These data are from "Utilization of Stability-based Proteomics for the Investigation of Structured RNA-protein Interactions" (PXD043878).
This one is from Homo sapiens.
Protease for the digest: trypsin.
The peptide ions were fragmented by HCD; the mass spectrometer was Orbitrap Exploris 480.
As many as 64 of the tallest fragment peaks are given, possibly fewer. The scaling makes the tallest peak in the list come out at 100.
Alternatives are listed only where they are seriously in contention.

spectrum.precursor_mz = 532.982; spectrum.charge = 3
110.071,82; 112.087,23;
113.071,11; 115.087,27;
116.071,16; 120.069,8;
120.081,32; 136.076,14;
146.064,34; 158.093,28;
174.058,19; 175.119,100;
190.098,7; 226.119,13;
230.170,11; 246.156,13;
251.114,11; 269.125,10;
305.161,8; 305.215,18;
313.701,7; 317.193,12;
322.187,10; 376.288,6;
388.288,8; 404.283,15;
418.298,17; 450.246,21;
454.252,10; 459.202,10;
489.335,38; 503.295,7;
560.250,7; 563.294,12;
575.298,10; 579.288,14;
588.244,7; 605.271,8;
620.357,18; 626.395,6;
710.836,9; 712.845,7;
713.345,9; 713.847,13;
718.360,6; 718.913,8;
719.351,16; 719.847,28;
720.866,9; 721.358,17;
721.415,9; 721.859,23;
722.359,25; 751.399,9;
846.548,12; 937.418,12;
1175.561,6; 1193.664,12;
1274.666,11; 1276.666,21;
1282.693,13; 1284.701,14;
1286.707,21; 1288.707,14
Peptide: (tmtpro)-VSEMPAAK(tmtpro)R
Match confidence: high
Formula: C57[13C]14H123N15[15N]4O19S; Calculated monoisotopic mass: 1595.9314 Da; Explained intensity: 23%; Bond coverage: 4 of 8; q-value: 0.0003; From protein: General transcription factor IIF subunit 1 (GTF2F1, P35269); Order not shown by the fragments: S2-E3, P5-K8
Ions assigned:
110.071,82 (unknown); 112.087,23 (R-NH3 immonium);
113.071,11 (unknown); 115.087,27 (unknown);
116.071,16 (unknown); 120.069,8 (unknown);
120.081,32 (unknown); 136.076,14 (unknown);
146.064,34 (unknown); 158.093,28 (y1-NH3);
174.058,19 (unknown); 175.119,100 (y1);
190.098,7 (unknown); 226.119,13 (unknown);
230.170,11 (unknown); 246.156,13 (unknown);
251.114,11 (unknown); 269.125,10 (unknown);
305.161,8 (unknown); 305.215,18 (intact tag);
313.701,7 (unknown); 317.193,12 (unknown);
322.187,10 (unknown); 376.288,6 (a1);
388.288,8 (unknown); 404.283,15 (b1);
418.298,17 (unknown); 450.246,21 (unknown);
454.252,10 (unknown); 459.202,10 (unknown);
489.335,38 (unknown); 503.295,7 (unknown);
560.250,7 (unknown); 563.294,12 (unknown);
575.298,10 (unknown); 579.288,14 (unknown);
588.244,7 (unknown); 605.271,8 (unknown);
620.357,18 (b3); 626.395,6 (unknown);
710.836,9 (unknown); 712.845,7 (unknown);
713.345,9 (unknown); 713.847,13 (unknown);
718.360,6 (unknown); 718.913,8 (unknown);
719.351,16 (unknown); 719.847,28 (unknown);
720.866,9 (unknown); 721.358,17 (unknown);
721.415,9 (unknown); 721.859,23 (unknown);
722.359,25 (unknown); 751.399,9 (b4);
846.548,12 (y5); 937.418,12 (unknown);
1175.561,6 (unknown); 1193.664,12 (y8);
1274.666,11 (unknown); 1276.666,21 (unknown);
1282.693,13 (unknown); 1284.701,14 (unknown);
1286.707,21 (unknown); 1288.707,14 (unknown)